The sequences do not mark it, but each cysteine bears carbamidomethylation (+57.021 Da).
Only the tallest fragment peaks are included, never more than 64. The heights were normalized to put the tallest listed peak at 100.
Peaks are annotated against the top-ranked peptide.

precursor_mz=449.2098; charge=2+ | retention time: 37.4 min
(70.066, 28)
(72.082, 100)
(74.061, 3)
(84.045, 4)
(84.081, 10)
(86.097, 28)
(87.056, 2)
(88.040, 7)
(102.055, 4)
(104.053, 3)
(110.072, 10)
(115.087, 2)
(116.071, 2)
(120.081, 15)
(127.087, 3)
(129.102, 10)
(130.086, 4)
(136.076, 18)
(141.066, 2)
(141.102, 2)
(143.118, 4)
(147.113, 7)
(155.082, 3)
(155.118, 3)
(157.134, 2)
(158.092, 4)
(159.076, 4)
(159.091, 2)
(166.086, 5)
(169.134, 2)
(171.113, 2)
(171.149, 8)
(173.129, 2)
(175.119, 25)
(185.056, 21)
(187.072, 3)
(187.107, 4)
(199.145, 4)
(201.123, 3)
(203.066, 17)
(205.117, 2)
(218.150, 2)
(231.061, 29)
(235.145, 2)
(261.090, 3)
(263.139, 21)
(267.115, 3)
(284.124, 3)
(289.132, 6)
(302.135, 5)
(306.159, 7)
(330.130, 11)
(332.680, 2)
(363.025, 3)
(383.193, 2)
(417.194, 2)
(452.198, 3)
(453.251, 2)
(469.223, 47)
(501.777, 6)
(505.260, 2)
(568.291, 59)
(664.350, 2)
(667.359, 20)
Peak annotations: 175.119 [y1+ +R] | 306.159 [y2+ +M] | 469.223 [y3+ +Y] | 568.291 [y4+ +V] | 667.359 [y5+ +V] | 231.061 [b2+ +DD] | 330.130 [b3+ +V] | 158.092 [y1-NH3+] | 289.132 [y2-NH3+] | 452.198 [y3-NH3+] | 88.040 [a1+] | 203.066 [a2+] | 302.135 [a3+] | 171.149 [int. VV-CO] | 199.145 [int. VV] | 235.145 [int. VY-CO] | 263.139 [int. VY] | 72.082 [imm V] | 104.053 [imm M] | 136.076 [imm Y]
Peptide: DDVVYMR 0.98
Modified residues: none | Chemical formula: C38H60N10O13S | Precursor mass error: -1.3 ppm | Matched intensity: 63% | Cleavages seen: 5 of 6 | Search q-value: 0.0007 | Measured neutral mass: 896.405 Da | Order not fixed by the main ion series: none

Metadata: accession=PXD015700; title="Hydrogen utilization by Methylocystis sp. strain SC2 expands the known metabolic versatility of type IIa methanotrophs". Organism: Methylocystis hydrogenophila. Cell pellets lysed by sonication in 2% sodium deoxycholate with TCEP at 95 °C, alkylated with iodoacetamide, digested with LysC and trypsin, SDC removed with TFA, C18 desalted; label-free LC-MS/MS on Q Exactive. Recorded for this sample: strain: SC2; material: cells. Enzyme: trypsin. Recorded on Q Exactive.